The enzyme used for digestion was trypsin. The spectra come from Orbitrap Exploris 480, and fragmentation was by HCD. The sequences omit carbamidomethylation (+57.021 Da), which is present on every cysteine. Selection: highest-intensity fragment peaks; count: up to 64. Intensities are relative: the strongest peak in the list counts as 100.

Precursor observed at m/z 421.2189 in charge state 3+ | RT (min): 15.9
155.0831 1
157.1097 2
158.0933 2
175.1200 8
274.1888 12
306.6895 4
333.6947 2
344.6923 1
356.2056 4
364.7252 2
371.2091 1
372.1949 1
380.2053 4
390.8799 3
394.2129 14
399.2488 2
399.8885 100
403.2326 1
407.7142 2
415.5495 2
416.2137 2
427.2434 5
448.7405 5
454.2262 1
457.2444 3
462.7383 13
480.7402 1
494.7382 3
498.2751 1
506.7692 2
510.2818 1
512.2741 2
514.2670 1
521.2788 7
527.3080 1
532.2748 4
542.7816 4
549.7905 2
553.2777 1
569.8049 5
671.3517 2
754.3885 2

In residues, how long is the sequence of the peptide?
11 residues long.

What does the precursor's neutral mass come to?
Neutral mass = 3 × (m/z − 1.00728) = 1260.635 Da.

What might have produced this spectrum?
RGAAAM[Oxidation]REEVR
Probability correct: 0.99

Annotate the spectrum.
157.1097,y1-H2O
158.0933,y1-NH3
175.1200,y1
274.1888,y2
344.6923,y5^2+
356.2056,b4
399.2488,a5
399.8885,parent-CH4SO^3+
403.2326,y3
415.5495,parent-NH3^3+
427.2434,b5
494.7382,b9^2+
510.2818,b6-CH4SO
514.2670,y4-H2O
521.2788,y10-CH4SO^2+
532.2748,y4
553.2777,y10^2+
671.3517,y5-NH3

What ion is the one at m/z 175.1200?
For m/z 175.1200, the assignment is y1: the last residue (R), charge 1+.

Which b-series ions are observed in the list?
b4, b5 and b9.